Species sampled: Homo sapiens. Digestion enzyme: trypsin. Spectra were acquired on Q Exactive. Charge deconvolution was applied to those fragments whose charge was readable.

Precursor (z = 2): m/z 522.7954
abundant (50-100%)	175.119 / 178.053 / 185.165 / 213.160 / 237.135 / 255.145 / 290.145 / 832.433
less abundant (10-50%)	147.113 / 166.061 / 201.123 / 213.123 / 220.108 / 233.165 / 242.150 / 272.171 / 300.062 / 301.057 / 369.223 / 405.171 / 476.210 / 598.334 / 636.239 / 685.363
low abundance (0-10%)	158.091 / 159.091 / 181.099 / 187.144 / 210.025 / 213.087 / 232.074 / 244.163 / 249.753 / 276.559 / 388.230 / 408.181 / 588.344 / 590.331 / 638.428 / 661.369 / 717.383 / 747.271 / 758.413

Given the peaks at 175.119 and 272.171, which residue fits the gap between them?
The gap comes to 97.052. The residue that fits is proline (P), residue mass 97.053.

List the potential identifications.
VLFSTQPPR (confidence 99%)

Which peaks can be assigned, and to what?
y1 = 175.119; y2 = 272.171; y3 = 369.223; y5 = 598.334; y6 = 685.363; y7 = 832.433; b2 = 213.160; y1-NH3 = 158.091; y2-NH3 = 255.145; a2 = 185.165